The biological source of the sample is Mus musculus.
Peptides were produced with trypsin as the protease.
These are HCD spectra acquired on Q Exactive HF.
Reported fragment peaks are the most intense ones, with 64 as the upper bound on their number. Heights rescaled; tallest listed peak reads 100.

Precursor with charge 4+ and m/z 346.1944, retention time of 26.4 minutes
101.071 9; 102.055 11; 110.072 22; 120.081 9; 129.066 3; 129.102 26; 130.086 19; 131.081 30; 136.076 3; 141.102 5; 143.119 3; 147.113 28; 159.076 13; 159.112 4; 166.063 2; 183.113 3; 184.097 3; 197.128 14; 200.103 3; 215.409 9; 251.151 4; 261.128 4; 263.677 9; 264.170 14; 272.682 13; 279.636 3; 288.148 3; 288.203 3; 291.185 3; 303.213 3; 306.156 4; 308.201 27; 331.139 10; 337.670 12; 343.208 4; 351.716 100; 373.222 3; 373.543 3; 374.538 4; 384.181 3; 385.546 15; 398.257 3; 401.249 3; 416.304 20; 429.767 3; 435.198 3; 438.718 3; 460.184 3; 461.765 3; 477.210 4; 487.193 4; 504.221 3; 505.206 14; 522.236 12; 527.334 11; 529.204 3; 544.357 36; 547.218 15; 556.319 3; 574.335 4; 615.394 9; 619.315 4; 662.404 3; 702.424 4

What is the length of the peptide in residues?
Its length is 12 residues.

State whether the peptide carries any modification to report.
No modification to report.

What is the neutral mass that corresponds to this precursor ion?
1380.748 Da, from (m/z − 1.00728) × 4.

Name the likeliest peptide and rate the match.
* NIHESVSAQIRK (99%)

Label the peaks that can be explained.
101.07 -> imm Q | 102.06 -> imm E | 110.07 -> imm H | 129.10 -> y1-H2O+ | 130.09 -> y1-NH3+ | 131.08 -> int. SA-CO | 147.11 -> y1+ | 159.08 -> int. SA | 200.10 -> int. AQ | 251.15 -> int. IH | 264.17 -> y4-NH3++ | 272.68 -> y4++ | 303.21 -> y2+ | 308.20 -> y5++ | 343.21 -> y6-NH3++ | 351.72 -> y6++ | 385.55 -> y10+++ | 401.25 -> y7++ | 416.30 -> y3+ | 477.21 -> b4-NH3+ | 527.33 -> y4-NH3+ | 544.36 -> y4+ | 615.39 -> y5+ | 702.42 -> y6+

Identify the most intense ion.
What appears at m/z 351.716 is y6++, namely the last 6 residues (SAQIRK), charge 2+.

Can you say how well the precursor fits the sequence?
The m/z calculates to 346.1941, so the error is +0.8 ppm.

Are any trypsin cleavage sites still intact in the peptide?
The chain stayed uncut after R11, which makes 1.